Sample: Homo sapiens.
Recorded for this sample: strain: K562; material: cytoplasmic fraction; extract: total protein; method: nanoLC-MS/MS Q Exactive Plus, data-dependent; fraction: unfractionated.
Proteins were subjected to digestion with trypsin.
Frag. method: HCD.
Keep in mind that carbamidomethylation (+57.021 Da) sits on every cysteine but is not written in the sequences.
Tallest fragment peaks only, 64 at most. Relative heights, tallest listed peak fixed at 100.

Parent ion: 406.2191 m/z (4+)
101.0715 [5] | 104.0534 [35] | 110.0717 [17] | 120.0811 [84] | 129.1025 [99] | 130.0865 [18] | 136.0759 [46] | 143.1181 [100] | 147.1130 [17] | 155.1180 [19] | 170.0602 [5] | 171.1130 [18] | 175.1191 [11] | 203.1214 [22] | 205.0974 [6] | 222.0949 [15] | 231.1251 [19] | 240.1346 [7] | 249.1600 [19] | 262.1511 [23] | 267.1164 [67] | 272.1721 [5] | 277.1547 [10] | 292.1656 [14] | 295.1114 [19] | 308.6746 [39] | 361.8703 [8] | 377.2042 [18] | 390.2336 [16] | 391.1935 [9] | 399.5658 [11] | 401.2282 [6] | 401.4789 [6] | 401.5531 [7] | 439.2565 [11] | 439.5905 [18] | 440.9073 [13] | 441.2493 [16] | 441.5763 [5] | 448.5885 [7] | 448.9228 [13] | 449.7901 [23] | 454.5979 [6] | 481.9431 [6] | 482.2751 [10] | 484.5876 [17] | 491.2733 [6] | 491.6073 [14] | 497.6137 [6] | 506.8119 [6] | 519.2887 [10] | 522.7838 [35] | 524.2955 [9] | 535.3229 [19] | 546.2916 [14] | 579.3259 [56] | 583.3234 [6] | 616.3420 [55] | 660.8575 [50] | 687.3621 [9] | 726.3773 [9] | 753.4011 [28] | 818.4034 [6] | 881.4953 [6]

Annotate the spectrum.
* 175.1191 = y(1) +R
* 262.1511 = y(2) +S
* 391.1935 = y(3) +E
* 519.2887 = y(4) +K
* 616.3420 = y(5) +P
* 308.6746 = y(5)++
* 753.4011 = y(6) +H
* 377.2042 = y(6)++
* 881.4953 = y(7) +K
* 441.2493 = y(7)++
* 522.7838 = y(8)++ +Y
* 579.3259 = y(9)++ +L
* 660.8575 = y(10)++ +Y
* 440.9073 = y(10)+++
* 726.3773 = y(11)++ +M
* 484.5876 = y(11)+++
* 171.1130 = b(2) +AV
* 143.1181 = a(2)
* 249.1600 = internal YL-CO
* 267.1164 = internal MY-CO
* 277.1547 = internal YL
* 292.1656 = internal YK
* 295.1114 = internal MY
* 104.0534 = Imm-M
* 110.0717 = Imm-H
* 136.0759 = Imm-Y

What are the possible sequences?
AVMYLYKHPKESR
ID confidence: 99%

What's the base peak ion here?
The ion a(2) accounts for m/z 143.1181: the first 2 residues (AV), charge 1+, minus CO.